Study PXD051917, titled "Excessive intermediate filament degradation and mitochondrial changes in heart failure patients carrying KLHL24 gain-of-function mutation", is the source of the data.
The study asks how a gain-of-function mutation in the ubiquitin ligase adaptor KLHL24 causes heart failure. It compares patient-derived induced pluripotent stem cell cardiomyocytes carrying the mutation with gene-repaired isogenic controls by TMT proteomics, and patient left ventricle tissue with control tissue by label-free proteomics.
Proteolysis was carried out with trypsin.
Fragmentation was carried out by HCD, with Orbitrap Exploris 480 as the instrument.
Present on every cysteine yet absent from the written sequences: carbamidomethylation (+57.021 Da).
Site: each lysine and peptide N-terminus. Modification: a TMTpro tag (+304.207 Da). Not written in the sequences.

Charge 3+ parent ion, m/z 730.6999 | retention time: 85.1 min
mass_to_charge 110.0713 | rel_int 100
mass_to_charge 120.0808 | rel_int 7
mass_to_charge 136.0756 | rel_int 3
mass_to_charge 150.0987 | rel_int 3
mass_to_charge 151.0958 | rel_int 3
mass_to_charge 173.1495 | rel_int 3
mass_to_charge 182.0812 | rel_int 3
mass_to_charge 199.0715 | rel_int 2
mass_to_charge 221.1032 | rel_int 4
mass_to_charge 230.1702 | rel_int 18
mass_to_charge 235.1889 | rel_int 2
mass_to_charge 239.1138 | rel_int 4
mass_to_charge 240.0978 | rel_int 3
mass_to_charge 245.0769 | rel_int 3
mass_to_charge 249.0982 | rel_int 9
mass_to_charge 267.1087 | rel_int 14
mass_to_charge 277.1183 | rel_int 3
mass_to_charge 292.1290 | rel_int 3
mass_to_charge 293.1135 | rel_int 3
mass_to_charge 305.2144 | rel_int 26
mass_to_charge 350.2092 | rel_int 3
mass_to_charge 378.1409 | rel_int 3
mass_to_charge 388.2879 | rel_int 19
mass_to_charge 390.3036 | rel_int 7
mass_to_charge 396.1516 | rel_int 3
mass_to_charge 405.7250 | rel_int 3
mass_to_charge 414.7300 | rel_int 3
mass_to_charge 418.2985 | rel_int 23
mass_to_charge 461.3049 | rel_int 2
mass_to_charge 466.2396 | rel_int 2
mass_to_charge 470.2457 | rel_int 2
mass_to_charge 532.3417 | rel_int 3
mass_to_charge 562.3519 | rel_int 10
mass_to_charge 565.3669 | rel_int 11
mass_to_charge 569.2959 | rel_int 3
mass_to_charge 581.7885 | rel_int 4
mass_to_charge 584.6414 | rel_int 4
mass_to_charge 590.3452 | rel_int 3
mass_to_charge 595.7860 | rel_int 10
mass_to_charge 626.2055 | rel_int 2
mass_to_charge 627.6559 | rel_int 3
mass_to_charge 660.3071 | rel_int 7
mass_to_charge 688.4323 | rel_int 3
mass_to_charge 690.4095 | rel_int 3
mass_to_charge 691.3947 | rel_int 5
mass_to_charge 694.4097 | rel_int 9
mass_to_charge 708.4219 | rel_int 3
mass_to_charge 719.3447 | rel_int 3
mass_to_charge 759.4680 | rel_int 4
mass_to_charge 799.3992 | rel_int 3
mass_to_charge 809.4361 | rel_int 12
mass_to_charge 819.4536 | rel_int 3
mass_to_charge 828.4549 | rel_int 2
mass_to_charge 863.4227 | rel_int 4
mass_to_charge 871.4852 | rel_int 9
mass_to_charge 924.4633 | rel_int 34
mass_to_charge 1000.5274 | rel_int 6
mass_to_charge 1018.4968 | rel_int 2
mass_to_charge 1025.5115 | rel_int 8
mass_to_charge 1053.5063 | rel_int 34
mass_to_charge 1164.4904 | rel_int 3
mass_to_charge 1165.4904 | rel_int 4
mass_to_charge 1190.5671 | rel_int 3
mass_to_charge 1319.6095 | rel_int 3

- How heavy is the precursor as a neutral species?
  Multiplying (m/z − 1.00728) by 3 gives a neutral mass of 2189.078 Da.

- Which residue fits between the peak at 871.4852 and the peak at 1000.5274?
  The interval measures 129.0422 and matches glutamate (E), residue mass 129.0426.

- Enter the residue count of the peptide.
  12 residues.

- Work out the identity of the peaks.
  182.0812 = y1 +Y, 871.4852 = y4 +KEQ, 1000.5274 = y5 +E, 569.2959 = y6^2 +H, 418.2985 = b1 +L, 565.3669 = b2 +F, 694.4097 = b3 +E, 809.4361 = b4 +D, 924.4633 = b5 +D, 1053.5063 = b6 +E, 1190.5671 = b7 +H, 595.7860 = b7^2, 1319.6095 = b8 +E, 660.3071 = b8^2, 292.1290 = y2-18, 293.1135 = y2-17, 390.3036 = a1, 1025.5115 = a6, 239.1138 = internal-EH-28, 245.0769 = internal-ED, 249.0982 = internal-EH-18, 267.1087 = internal-EH, 277.1183 = internal-FE, 378.1409 = internal-EHE-18, 396.1516 = internal-EHE, 562.3519 = internal-EK, 690.4095 = internal-KEQ, 691.3947 = internal-EKE, 819.4536 = internal-EKEQ, 828.4549 = internal-EHEK, 110.0713 = immonium H, 120.0808 = immonium F, 136.0756 = immonium Y, 305.2144 = whole tag

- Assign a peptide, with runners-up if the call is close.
  LFEDDEHEKEQY (firm)

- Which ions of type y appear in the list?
  y1, y4, y5 and y6.

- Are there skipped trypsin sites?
  1: after K9.

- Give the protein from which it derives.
  PALM2-AKAP2 fusion protein (PALM2AKAP2, Q9Y2D5), residues 424 to 435.